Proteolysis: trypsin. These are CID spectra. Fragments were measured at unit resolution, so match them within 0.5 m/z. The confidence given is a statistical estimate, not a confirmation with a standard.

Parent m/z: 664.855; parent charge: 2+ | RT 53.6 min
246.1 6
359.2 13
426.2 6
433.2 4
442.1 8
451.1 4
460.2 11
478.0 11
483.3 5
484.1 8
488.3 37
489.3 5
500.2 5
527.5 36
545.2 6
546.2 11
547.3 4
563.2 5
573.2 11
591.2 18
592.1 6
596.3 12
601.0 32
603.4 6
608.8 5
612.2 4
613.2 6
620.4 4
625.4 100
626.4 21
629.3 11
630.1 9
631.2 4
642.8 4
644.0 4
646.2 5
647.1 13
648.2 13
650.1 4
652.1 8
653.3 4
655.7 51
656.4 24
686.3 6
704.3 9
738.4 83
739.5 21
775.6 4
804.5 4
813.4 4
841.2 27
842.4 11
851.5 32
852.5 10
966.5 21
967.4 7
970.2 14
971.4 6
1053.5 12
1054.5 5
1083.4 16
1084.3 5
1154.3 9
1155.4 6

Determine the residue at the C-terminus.
R = arginine.

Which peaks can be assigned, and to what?
246.1 = y2, 359.2 = y3, 488.3 = y4, 625.4 = y5, 738.4 = y6, 851.5 = y7, 426.2 = y7^2, 966.5 = y8, 1053.5 = y9, 527.5 = y9^2, 601.0 = y10^2, 629.3 = y11^2, 478.0 = b5, 591.2 = b6, 704.3 = b7, 841.2 = b8, 970.2 = b9, 1083.4 = b10, 1154.3 = b11, 460.2 = b5-H2O, 573.2 = b6-H2O, 686.3 = b7-H2O, 563.2 = a6, 813.4 = a8, 655.7 = parent-H2O^2, 489.3 = y4 13C, 592.1 = b6 13C, 626.4 = y5 13C, 739.5 = y6 13C, 852.5 = y7 13C, 967.4 = y8 13C, 971.4 = b9 13C, 1054.5 = y9 13C, 1084.3 = b10 13C, 1155.4 = b11 13C

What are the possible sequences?
AGFSDIIHELAR
Reliability: very high
Lower-ranked matches: none

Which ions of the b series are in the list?
b5, b6, b7, b8, b9, b10 and b11.

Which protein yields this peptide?
Ankyrin repeat domain-containing protein 55 (ANKRD55, Q3KP44), residues 241 to 252.

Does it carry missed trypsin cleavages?
There are none.